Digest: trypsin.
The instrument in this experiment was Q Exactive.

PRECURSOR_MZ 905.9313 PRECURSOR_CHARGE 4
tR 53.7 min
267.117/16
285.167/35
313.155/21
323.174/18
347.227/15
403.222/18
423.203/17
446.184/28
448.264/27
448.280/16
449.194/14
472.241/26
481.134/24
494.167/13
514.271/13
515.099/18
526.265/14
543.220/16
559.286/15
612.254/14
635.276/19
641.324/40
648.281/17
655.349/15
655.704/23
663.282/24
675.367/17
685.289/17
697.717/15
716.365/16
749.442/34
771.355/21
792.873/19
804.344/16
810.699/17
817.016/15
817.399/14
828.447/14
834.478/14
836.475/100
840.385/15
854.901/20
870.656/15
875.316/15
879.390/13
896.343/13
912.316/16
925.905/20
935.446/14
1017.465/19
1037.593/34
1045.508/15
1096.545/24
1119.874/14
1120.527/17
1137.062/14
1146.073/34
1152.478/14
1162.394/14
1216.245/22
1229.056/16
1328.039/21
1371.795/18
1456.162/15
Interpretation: VDNALQSGNSQESVTEQDSKDSTYSLSSTLTLSK isolated at M+1
Match confidence: 0.20
Competing matches: VDNALQSGN[Deamidated]SQESVTEQDSKDSTYSLSSTLTLSK (0.15); VDNALQSGNSQESVTEQ[Deamidated]DSKDSTYSLSSTLTLSK (0.05); VDN[Deamidated]ALQSGNSQESVTEQDSKDSTYSLSSTLTLSK (0.05)
Fragment ions for the leading candidate: 347.227: y3, 448.280: y4, 641.324: b6, 749.442: y7, 836.475: y8, 1045.508: y19++, 1137.062: y21-NH3++